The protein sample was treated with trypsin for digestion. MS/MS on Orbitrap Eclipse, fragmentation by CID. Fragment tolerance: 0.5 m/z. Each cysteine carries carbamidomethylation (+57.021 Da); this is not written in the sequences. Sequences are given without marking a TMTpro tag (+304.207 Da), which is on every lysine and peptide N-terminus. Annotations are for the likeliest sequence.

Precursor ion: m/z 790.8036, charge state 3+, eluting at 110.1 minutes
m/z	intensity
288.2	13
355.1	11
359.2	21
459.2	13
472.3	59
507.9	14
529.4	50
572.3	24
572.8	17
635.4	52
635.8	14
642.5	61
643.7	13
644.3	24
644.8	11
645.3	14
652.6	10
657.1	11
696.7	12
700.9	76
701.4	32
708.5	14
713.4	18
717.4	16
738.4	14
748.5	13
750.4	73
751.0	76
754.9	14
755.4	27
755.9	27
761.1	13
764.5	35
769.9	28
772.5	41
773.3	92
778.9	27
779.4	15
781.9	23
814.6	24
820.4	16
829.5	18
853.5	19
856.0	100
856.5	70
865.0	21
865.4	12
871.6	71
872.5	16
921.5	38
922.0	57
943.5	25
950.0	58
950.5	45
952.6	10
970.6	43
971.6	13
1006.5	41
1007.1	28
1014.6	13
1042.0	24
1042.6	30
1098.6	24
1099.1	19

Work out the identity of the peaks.
m/z 288.2: y2
m/z 359.2: y3
m/z 472.3: y4
m/z 529.4: y5
m/z 642.5: y6
m/z 713.4: y7
m/z 814.6: y8
m/z 871.6: y9
m/z 970.6: y10
m/z 1014.6: b7
m/z 644.3: b10++
m/z 700.9: b11++
m/z 750.4: b12++
m/z 778.9: b13++
m/z 829.5: b14++
m/z 865.0: b15++
m/z 922.0: b16++
m/z 950.0: b17++
m/z 1006.5: b18++
m/z 1042.6: b19++
m/z 1098.6: b20++
m/z 635.4: b10-H2O++
m/z 872.5: y9 13C
m/z 971.6: y10 13C

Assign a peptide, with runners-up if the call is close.
VIDTPLAESGIVGTAIGLALR [0.99]